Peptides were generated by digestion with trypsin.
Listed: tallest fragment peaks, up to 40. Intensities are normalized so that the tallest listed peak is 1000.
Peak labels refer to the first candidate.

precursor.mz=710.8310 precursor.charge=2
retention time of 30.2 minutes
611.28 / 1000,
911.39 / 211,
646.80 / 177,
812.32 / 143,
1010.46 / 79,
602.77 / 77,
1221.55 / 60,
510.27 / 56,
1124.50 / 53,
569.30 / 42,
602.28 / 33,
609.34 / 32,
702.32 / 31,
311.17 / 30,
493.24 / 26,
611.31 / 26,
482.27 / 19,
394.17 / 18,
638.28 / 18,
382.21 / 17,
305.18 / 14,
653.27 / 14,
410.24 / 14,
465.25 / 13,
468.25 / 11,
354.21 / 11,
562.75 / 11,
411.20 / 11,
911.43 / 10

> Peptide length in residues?
Its length is 13 residues.

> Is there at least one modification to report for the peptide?
Yes. Reportable: phosphorylation on Y8.

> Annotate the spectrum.
305.18 is y3 +TGK, 468.25 is y4 +Y, 569.30 is y5 +T, 812.32 is y6 +Y(ph), 911.39 is y7 +V, 1010.46 is y8 +V, 1124.50 is y9 +N, 562.75 is y9++, 1221.55 is y10 +P, 611.28 is y10++, 646.80 is y11++ +A, 411.20 is b5, 510.27 is b6 +V, 609.34 is b7 +V, 602.28 is y10-H2O++, 602.77 is y10-NH3++, 638.28 is y11-NH3++, 394.17 is b5-NH3, 493.24 is b6-NH3, 482.27 is a6, 702.32 is precursor-NH3++, 311.17 is int. PNV, 382.21 is int. APNV, 410.24 is int. PNVV, 653.27 is int. PNVVY(ph)

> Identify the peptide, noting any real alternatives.
GAAPNVVY(ph)TYTGK
Certainty: 99%

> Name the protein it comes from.
Cleavage and polyadenylation specificity factor subunit 6 (CPSF6, Q16630), residues 67 to 79.

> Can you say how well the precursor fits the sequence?
Theory gives m/z 710.8290; the error is then +2.7 ppm.

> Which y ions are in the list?
y3, y4, y5, y6, y7, y8, y9, y10 and y11.